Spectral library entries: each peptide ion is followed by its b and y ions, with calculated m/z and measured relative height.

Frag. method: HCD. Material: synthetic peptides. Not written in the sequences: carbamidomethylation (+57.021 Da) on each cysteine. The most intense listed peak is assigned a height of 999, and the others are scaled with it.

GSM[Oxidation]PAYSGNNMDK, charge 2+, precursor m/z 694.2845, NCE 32
mz:145.06 | ab:10 | ann:b2
mz:147.11 | ab:60 | ann:y1
mz:262.14 | ab:60 | ann:y2
mz:292.10 | ab:140 | ann:b3
mz:389.15 | ab:20 | ann:b4
mz:393.18 | ab:30 | ann:y3
mz:460.19 | ab:30 | ann:b5
mz:507.22 | ab:50 | ann:y4
mz:548.74 | ab:160 | ann:y10(2+)
mz:621.27 | ab:30 | ann:y5
mz:622.26 | ab:60 | ann:y11(2+)
mz:623.25 | ab:20 | ann:b6
mz:678.29 | ab:150 | ann:y6
mz:765.32 | ab:300 | ann:y7
mz:928.38 | ab:300 | ann:y8
mz:999.42 | ab:110 | ann:y9
mz:1096.47 | ab:999 | ann:y10

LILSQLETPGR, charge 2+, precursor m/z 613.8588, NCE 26
mz:227.18 | ab:849 | ann:b2
mz:232.14 | ab:20 | ann:y2
mz:329.19 | ab:380 | ann:y3
mz:340.26 | ab:220 | ann:b3
mz:400.72 | ab:70 | ann:y7(2+)
mz:427.29 | ab:70 | ann:b4
mz:430.24 | ab:340 | ann:y4
mz:444.23 | ab:50 | ann:y8(2+)
mz:500.77 | ab:240 | ann:y9(2+)
mz:555.35 | ab:110 | ann:b5
mz:557.32 | ab:50 | ann:y10(2+)
mz:559.28 | ab:490 | ann:y5
mz:668.43 | ab:60 | ann:b6
mz:672.37 | ab:559 | ann:y6
mz:797.48 | ab:50 | ann:b7
mz:800.43 | ab:310 | ann:y7
mz:887.46 | ab:949 | ann:y8
mz:898.52 | ab:40 | ann:b8
mz:1000.54 | ab:999 | ann:y9
mz:1113.63 | ab:20 | ann:y10

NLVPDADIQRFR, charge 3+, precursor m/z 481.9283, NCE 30
mz:175.12 | ab:30 | ann:y1
mz:228.13 | ab:160 | ann:b2
mz:322.19 | ab:10 | ann:y2
mz:327.20 | ab:90 | ann:b3
mz:360.22 | ab:120 | ann:y5(2+)
mz:453.25 | ab:320 | ann:y7(2+)
mz:510.76 | ab:60 | ann:y8(2+)
mz:559.29 | ab:999 | ann:y9(2+)
mz:608.83 | ab:370 | ann:y10(2+)
mz:665.37 | ab:20 | ann:y11(2+)
mz:719.43 | ab:20 | ann:y5